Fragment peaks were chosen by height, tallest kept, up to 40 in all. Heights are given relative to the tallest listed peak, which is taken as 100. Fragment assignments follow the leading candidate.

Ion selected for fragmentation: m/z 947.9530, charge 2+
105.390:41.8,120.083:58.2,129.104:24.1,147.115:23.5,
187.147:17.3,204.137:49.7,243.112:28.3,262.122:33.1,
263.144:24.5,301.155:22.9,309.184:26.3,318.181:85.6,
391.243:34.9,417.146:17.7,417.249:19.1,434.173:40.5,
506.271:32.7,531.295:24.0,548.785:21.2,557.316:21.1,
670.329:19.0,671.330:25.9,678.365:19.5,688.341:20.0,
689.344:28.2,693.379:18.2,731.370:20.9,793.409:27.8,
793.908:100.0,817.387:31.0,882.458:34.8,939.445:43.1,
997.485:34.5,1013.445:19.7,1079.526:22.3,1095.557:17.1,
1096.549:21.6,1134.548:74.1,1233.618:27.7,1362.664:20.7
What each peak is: 147.115 -> y(1) +K, 204.137 -> y(2) +G, 318.181 -> y(3) +N, 417.249 -> y(4) +V, 531.295 -> y(5) +N, 678.365 -> y(6) +F, 882.458 -> y(8) +GF, 997.485 -> y(9) +D, 1134.548 -> y(10) +H, 1233.618 -> y(11) +V, 1362.664 -> y(12) +E, 731.370 -> y(13)^2 +V, 817.387 -> y(15)^2 +GD, 262.122 -> b(2) +FN, 434.173 -> b(4) +GD, 1013.445 -> b(9), 129.104 -> y(1)-H2O, 301.155 -> y(3)-NH3, 417.146 -> b(4)-NH3, 939.445 -> p-NH3^2, 120.083 -> immonium F
Possible identities:
1. FNGDVEVHDGFFNVNGK: 99%
Modified residues: none | Formula: C85H119N23O27 | Monoisotopic mass: 1893.8646 Da | Precursor error: +14.2 ppm | Cleavages seen: 13 of 16 | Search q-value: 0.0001 | Protein match: Glyceraldehyde-3-phosphate dehydrogenase (gap, A0AAW9JVP1) | Organism: Carnobacterium maltaromaticum

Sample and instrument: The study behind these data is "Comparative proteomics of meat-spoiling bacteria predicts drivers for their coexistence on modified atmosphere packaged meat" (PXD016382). Experimental condition: material: bacterial cells; medium: meat simulation medium; time: exponential growth phase. Digestion was done with trypsin. The instrument in this experiment was Q Exactive HF-X; ions were fragmented by HCD.